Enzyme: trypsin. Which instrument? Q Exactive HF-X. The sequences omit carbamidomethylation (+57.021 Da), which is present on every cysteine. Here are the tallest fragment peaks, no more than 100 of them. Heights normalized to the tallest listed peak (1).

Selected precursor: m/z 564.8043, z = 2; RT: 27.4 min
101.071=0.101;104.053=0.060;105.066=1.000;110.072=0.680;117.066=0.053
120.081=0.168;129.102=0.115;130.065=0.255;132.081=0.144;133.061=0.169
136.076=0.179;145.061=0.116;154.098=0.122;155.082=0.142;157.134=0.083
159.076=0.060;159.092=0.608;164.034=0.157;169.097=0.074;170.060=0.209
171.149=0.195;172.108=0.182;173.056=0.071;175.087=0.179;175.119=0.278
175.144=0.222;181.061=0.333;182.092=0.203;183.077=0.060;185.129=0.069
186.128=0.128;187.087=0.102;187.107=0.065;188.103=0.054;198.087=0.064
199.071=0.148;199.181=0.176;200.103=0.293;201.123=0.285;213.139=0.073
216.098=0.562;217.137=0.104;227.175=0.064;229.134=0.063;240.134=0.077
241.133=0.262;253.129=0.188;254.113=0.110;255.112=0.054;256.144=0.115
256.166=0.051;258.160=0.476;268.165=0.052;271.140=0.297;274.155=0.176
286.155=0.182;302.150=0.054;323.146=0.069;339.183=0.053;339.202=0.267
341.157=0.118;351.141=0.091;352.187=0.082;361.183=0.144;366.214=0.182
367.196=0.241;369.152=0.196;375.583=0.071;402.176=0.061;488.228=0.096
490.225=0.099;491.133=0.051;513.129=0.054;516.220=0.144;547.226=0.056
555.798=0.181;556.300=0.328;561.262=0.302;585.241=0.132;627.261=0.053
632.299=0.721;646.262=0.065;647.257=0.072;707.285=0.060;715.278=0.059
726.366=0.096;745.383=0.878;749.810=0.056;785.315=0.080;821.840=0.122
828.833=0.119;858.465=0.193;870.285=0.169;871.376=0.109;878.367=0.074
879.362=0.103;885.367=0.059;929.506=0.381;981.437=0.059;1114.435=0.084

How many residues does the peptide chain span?
It contains 11 residues.

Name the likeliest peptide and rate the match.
{"QAAILAAEADR": 0.99}

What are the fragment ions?
101.071  a1
172.108  a2
175.119  y1
182.092  b2-H2O
183.077  b2-NH3
200.103  b2
253.129  b3-H2O
254.113  b3-NH3
256.166  internal-AAI
271.140  b3
361.183  y3
366.214  b4-H2O
367.196  b4-NH3
490.225  y4
555.798  precursor-H2O^2
561.262  y5
632.299  y6
745.383  y7
858.465  y8
929.506  y9

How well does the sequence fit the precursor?
m/z (calc) = 564.8040; error = +0.5 ppm.

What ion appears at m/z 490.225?
m/z 490.225 is due to y4, that is, the last 4 residues (EADR), charge 1+.

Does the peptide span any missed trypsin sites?
The peptide contains none.

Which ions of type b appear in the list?
b2 and b3.